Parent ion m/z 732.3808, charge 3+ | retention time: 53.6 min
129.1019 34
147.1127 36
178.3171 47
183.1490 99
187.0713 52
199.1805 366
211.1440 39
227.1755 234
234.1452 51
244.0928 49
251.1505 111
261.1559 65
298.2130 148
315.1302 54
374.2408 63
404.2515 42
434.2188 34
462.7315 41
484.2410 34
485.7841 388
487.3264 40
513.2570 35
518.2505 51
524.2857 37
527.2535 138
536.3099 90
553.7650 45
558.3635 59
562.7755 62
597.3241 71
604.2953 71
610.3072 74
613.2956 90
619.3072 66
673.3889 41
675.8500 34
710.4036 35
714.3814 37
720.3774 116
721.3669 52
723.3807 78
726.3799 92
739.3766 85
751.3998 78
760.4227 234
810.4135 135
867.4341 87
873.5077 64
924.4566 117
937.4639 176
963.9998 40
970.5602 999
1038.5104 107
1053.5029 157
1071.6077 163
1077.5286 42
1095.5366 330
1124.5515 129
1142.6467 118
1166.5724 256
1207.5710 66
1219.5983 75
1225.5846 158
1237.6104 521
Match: IHTATSQAGGEATPISDALLNK, probability 0.99
PTMs: none
Elemental formula: C93H155N27O34
Theoretical neutral mass: 2194.1230 Da
Precursor mass error: -1.1 ppm
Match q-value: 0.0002
Neutral mass: 2194.121 Da
Order not shown by the fragments: I1-H2, T3-T5, S6-Q7
Peak identities:
y1	147.1127
y2	261.1559
y3	374.2408
y4	487.3264
y5	558.3635
y6	673.3889
y7	760.4227
y8	873.5077
y9	970.5602
y9^2	485.7841
y10	1071.6077
y10^2	536.3099
y11	1142.6467
b2	251.1505
b5	524.2857
b7	739.3766
b8	810.4135
b9	867.4341
b9^2	434.2188
b10	924.4566
b10^2	462.7315
b11	1053.5029
b11^2	527.2535
b12^2	562.7755
b13	1225.5846
b13^2	613.2956
y1-H2O	129.1019
y15-NH3^2	720.3774
y20-H2O^2	963.9998
b7-H2O	721.3669
b11-H2O^2	518.2505
b12-H2O^2	553.7650
b13-H2O	1207.5710
b13-H2O^2	604.2953
precursor-H2O^3	726.3799
internal PI-CO	183.1490
internal GE	187.0713
internal LL-CO	199.1805
internal PI	211.1440
internal LL	227.1755
internal GGE	244.0928
internal ALL	298.2130
internal AGGE	315.1302
internal PISDA	484.2410
internal PISDAL	597.3241

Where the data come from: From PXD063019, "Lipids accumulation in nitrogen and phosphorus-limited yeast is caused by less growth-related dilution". The study covers Yarrowia lipolytica and Rhodotorula toruloides. The enzyme used for digestion was trypsin. The spectra were recorded with HCD fragmentation.